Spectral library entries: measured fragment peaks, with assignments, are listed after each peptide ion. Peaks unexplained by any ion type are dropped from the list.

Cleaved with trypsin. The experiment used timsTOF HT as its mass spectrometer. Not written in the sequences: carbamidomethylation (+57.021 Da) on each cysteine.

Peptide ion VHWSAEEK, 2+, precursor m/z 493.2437
	209.139 | 62 (a2)
	237.134 | 100 (b2)
	258.146 | 35 (y2-H2O)
	276.156 | 39 (y2)
	327.146 | 9 (int(WSA-H2O))
	345.156 | 2 (int(WSA))
	387.189 | 4 (y3-H2O)
	405.196 | 3 (y3)
	474.200 | 2 (int(WSAE))
	563.267 | 7 (y5)
P(correct): 90%

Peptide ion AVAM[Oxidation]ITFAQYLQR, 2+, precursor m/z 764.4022
	224.138 | 8 (b3-H2O)
	242.150 | 81 (b3)
	303.177 | 18 (y2)
	325.188 | 4 (b4-CH4SO)
	332.164 | 19 (int(AM[Oxidation]I))
	362.175 | 9 (int(M[Oxidation]IT))
	389.185 | 100 (b4)
	416.261 | 13 (y3)
	438.271 | 8 (b5-CH4SO)
	474.271 | 17 (a5)
	502.268 | 13 (b5)
	579.324 | 12 (y4)
	603.312 | 6 (b6)
	707.383 | 3 (y5)
	778.416 | 13 (y6)
	1026.526 | 5 (y8)
P(correct): 99%